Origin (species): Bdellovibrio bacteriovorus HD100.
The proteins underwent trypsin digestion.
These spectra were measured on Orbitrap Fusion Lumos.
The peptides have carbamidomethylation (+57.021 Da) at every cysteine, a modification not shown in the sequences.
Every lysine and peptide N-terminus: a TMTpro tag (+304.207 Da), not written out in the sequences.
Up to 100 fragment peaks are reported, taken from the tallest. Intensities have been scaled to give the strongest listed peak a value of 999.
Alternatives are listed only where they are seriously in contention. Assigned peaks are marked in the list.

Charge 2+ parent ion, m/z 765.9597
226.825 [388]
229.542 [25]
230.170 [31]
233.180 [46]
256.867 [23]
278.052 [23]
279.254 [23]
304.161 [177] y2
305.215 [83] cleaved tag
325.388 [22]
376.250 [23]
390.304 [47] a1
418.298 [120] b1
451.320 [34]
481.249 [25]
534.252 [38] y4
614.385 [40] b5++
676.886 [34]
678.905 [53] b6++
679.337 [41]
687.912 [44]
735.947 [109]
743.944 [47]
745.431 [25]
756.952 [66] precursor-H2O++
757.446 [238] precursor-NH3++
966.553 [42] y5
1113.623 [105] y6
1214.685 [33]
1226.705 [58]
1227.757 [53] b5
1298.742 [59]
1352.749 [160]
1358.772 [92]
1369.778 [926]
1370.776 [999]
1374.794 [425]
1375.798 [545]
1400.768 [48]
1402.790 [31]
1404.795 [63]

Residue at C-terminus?
The residue is arginine (R).

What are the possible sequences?
IFKTEER
Chance of being right: 95%

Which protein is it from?
Molybdopterin oxidoreductase, iron-sulfur binding subunit (hmoA, Q6MML9), residues 984 to 990.